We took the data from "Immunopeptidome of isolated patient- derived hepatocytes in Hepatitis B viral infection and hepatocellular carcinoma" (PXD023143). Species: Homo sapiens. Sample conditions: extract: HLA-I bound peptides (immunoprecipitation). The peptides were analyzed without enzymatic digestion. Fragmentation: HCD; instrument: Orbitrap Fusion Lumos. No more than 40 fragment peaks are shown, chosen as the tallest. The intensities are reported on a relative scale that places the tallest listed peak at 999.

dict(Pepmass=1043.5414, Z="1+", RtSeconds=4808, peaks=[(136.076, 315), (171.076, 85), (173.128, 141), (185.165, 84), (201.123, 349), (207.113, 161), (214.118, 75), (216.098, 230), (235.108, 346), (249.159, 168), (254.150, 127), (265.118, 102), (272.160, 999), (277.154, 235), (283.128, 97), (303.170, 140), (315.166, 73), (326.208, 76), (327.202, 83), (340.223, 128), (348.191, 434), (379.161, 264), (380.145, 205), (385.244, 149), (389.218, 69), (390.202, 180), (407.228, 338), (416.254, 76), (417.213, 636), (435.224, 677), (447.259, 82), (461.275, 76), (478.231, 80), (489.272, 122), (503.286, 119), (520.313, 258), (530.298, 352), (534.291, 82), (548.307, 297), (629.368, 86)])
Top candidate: SLAYLVNTY
ID confidence: confident
Modified residues: none
Mass error: +0.6 ppm
Intensity explained: 81%
Bonds covered: 5 of 8
Protein match: Mitochondrial carrier homolog 2 (MTCH2, Q9Y6C9)
Taxon: Homo sapiens
Measured neutral mass: 1042.534 Da
Annotation: 136.076 immonium Y; 173.128 a2; 201.123 b2; 207.113 int(AY-28); 214.118 int(VN); 216.098 int(NT); 235.108 int(AY); 249.159 int(YL-28); 265.118 y2-18; 272.160 b3; 277.154 int(YL); 283.128 y2; 315.166 int(VNT); 327.202 int(LVN); 348.191 int(LAY); 379.161 y3-18; 407.228 a4; 417.213 b4-18; 435.224 b4; 447.259 int(AYLV); 461.275 int(LAYL); 478.231 y4-18; 520.313 a5; 530.298 b5-18; 548.307 b5; 629.368 b6-18